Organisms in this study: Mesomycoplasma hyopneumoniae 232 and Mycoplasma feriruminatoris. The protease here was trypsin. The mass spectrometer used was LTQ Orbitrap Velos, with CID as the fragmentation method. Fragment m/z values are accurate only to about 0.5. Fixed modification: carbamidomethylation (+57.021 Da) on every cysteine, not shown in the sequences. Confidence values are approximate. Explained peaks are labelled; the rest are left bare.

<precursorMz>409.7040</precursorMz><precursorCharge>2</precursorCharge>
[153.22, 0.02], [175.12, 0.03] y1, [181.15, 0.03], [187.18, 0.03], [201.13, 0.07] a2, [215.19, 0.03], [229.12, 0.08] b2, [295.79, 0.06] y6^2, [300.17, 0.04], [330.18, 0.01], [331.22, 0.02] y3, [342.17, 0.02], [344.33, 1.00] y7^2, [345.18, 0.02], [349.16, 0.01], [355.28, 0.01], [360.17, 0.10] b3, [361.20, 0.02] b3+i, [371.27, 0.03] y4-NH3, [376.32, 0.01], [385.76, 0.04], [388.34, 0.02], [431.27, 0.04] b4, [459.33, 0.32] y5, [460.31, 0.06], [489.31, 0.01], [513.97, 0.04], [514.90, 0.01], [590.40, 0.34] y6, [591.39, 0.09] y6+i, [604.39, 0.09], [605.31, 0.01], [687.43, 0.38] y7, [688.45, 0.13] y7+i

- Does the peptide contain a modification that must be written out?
  No.

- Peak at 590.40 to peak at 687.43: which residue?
  Measured gap 97.03 versus residue mass 97.05: a match to proline (P).

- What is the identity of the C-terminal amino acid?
  Arginine, written R.

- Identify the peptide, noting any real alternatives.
  MPMAGGVR - 99%